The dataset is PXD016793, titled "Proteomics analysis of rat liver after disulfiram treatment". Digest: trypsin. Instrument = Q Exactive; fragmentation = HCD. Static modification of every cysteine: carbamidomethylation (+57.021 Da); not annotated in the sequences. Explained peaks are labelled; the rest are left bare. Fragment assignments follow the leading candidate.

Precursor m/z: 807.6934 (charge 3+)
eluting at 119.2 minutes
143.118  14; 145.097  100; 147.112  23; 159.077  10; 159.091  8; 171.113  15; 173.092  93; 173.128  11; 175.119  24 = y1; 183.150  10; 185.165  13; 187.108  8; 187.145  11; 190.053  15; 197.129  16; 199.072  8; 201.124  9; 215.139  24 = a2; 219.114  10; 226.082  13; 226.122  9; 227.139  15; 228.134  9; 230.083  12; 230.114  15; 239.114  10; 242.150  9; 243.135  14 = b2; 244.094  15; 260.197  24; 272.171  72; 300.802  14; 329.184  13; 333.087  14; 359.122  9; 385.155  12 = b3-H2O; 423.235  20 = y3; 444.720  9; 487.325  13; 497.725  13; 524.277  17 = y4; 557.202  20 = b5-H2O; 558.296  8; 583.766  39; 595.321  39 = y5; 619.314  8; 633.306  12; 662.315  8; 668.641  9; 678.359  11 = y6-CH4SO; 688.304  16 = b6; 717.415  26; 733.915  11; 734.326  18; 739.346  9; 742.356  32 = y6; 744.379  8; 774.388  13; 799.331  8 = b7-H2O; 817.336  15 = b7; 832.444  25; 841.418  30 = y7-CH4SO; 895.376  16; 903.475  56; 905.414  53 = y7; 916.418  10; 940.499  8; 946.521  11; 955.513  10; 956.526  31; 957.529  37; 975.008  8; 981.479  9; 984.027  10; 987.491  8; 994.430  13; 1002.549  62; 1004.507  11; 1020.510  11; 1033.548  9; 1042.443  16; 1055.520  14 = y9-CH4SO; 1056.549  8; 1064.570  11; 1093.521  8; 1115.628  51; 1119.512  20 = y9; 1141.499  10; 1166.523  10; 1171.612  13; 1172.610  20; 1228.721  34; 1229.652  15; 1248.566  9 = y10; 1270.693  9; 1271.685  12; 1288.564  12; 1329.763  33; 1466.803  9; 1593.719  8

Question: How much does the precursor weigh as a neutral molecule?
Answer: 2420.058 Da = 3 × (m/z − 1.00728).

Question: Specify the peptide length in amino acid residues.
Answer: Its length is 20 residues.

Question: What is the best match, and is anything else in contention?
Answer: ELCDGLELENEDVYM(ox)ATTFR
Reliability: very strong
Runners-up: nothing close

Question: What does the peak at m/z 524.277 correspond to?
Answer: m/z 524.277 is assigned as y4, that is, the last 4 residues (TTFR), charge 1+.